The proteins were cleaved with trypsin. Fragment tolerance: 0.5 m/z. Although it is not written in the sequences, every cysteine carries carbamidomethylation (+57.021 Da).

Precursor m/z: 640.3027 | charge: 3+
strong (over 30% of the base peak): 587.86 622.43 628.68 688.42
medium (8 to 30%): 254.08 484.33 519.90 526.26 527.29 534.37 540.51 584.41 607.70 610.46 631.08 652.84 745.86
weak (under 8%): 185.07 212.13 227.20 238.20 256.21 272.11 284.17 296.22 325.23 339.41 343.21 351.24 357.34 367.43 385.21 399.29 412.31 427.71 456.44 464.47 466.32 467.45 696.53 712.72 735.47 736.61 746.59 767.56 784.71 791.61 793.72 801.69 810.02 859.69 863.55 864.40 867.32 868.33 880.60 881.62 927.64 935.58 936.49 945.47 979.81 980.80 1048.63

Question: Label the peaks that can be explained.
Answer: y1+ 185.07; b3-NH3+ 284.17; y3-H2O+ 399.29; y8++ 484.33; y9++ 519.90; b5-H2O+ 526.26; b5-NH3+ 527.29; y14-H2O+++ 534.37; y14+++ 540.51; y10++ 584.41; b11-H2O++ or b11-NH3++ 607.70; y11++ 652.84; y6+ or y12++ 688.42; y13++ 745.86; y14++ 810.02

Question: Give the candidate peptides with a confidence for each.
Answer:
1. QGDQDAHEAIR(+10.01)PSSTMR(+10.01) | confident, 99%